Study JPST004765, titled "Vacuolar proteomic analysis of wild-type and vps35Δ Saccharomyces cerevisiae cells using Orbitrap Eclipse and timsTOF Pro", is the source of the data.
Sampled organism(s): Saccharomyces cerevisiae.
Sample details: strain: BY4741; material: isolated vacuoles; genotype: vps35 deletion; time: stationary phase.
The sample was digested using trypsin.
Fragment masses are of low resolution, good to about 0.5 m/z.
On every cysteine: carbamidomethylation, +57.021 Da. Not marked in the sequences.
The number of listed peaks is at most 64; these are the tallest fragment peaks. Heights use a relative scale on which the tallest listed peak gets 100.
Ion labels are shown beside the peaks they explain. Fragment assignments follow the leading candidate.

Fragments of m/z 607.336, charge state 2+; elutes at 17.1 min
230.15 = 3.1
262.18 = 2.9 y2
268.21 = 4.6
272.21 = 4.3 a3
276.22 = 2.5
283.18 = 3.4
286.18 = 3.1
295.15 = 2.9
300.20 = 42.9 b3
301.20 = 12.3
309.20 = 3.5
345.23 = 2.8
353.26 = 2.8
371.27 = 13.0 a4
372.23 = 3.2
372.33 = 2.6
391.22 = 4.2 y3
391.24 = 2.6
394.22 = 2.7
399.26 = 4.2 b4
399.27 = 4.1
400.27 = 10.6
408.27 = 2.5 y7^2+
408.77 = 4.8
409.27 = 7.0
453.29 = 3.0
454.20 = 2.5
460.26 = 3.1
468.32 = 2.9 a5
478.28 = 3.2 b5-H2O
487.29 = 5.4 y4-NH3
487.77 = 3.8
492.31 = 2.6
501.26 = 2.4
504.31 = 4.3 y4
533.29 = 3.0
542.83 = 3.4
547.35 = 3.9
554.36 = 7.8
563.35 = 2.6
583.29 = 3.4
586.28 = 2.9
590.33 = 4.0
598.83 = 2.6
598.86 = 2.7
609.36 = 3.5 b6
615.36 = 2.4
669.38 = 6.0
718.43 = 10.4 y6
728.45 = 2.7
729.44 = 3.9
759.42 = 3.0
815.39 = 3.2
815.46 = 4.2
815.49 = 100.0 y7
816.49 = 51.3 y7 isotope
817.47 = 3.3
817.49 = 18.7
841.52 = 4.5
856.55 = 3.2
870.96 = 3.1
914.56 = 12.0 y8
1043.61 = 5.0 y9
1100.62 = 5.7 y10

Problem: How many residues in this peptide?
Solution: Number of residues: 11.

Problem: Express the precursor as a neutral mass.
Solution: Multiplying (m/z − 1.00728) by 2 gives a neutral mass of 1212.657 Da.

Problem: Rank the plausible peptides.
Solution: LGEVPLTLEDK
Confidence in the match: 0.99

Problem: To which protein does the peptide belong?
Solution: CTP synthase 2 (URA8, P38627), residues 270 to 280.

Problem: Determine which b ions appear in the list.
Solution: b3, b4 and b6.